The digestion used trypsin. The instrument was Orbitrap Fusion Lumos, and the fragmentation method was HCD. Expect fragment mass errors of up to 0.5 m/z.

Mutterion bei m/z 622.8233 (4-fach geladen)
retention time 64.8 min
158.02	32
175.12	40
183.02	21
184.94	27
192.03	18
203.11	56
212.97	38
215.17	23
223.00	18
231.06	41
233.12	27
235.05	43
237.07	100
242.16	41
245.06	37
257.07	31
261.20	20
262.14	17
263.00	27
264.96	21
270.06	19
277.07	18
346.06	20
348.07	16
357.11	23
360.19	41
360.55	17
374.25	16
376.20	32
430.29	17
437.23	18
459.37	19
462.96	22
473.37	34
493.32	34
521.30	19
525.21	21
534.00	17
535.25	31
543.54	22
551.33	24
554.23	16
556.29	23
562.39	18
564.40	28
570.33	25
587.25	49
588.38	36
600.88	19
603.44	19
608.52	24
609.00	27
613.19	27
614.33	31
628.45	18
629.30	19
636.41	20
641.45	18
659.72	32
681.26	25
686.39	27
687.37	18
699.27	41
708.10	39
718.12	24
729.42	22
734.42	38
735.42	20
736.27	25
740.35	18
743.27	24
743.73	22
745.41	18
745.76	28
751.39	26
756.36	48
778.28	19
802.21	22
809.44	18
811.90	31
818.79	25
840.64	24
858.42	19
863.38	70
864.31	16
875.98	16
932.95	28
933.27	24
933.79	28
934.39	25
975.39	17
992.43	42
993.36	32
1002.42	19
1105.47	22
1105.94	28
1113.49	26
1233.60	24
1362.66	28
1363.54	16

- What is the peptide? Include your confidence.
    ETYTEDFIKKQIEEFNIGKR, very high

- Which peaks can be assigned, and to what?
  - 175.12: y(1)
- 360.19: y(3)
- 473.37: y(4)
- 587.25: y(5)
- 734.42: y(6)
- 863.38: y(7)
- 992.43: y(8)
- 1105.47: y(9)
- 1233.60: y(10)
- 681.26: y(11)^2
- 745.41: y(12)^2
- 802.21: y(13)^2
- 535.25: y(13)^3
- 875.98: y(14)^2
- 932.95: y(15)^2
- 699.27: y(17)^3
- 231.06: b(2)
- 564.40: b(9)^2
- 628.45: b(10)^2
- 570.33: y(5)-NH3
- 203.11: a(2)
- 735.42: y(6)+i
- 864.31: y(7)+i
- 993.36: y(8)+i

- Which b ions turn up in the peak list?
  b2, b9 and b10.

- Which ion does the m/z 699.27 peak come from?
  m/z 699.27 is assigned as y(17)^3, that is, the last 17 residues (TEDFIKKQIEEFNIGKR), charge 3+.